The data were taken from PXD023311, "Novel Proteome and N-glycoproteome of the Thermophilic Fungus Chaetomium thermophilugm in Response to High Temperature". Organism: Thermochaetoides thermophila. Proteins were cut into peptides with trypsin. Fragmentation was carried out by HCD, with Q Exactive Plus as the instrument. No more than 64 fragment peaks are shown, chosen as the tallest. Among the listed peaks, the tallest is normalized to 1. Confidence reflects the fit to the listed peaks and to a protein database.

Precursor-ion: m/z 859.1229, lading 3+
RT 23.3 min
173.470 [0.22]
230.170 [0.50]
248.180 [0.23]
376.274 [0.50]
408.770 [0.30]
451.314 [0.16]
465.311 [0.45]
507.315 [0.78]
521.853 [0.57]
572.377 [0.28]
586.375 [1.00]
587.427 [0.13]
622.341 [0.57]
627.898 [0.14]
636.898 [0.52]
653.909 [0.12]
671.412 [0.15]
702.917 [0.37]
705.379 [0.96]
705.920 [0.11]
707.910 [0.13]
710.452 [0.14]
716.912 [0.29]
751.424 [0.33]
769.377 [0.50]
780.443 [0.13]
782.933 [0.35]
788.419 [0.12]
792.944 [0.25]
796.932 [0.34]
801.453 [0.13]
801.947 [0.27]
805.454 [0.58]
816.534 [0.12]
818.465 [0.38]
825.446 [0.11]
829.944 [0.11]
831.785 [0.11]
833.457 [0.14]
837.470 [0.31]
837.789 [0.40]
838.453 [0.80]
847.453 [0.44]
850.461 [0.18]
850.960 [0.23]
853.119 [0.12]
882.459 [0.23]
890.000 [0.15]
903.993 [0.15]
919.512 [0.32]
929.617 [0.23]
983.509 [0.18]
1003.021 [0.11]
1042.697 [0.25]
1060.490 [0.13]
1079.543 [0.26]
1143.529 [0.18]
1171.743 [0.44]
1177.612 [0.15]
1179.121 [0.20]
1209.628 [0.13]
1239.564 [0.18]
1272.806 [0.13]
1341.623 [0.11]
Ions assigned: y1 +K[TMT6plex] = 376.274 | y2 +M = 507.315 | y3 +D = 622.341 | y4 +M[Oxidation] = 769.377 | y5 +I = 882.459 | y6 +T = 983.509 | y7 +C[Carbamidomethyl] = 1143.529 | b1 +[TMT6plex]-K[TMT6plex] = 587.427 | b4 +AGT = 816.534 | b4++ = 408.770 | b5 +L = 929.617 | b5++ = 465.311 | b6 +L = 1042.697 | b6++ = 521.853 | b7 +E = 1171.743 | b7++ = 586.375 | b8++ +T = 636.898 | b9++ +C[Carbamidomethyl] = 716.912 | b10++ +C[Carbamidomethyl] = 796.932 | b11++ +T = 847.453 | b12++ +I = 903.993 | y4-CH4SO = 705.379 | y5-CH4SO = 818.465 | y6-CH4SO = 919.512 | y7-CH4SO = 1079.543 | y8-CH4SO = 1239.564 | b8-H2O++ = 627.898 | b9-H2O++ = 707.910 | b10-NH3++ = 788.419 | b11-H2O++ = 838.453 | precursor-CH4SO+++ = 837.789 | precursor-H2O+++ = 853.119 | whole tag = 230.170
Putative peptide: [TMT6plex]-K[TMT6plex]AGTLLETC[Carbamidomethyl]C[Carbamidomethyl]TIM[Oxidation]DMK[TMT6plex]
Confidence: 0.99
PTMs: a TMT 6/10/11-plex tag on the N-terminus, a TMT 6/10/11-plex tag on K1, carbamidomethylation on C9, carbamidomethylation on C10, oxidation on M13 and a TMT 6/10/11-plex tag on K16; Explained intensity: 67%; Backbone bonds with an ion: 13 of 15; Source protein: CRAL-TRIO domain-containing protein (CTHT_0016350, G0S286); Observed mass: 2574.347 Da; Stretches of unproven order: A2-T4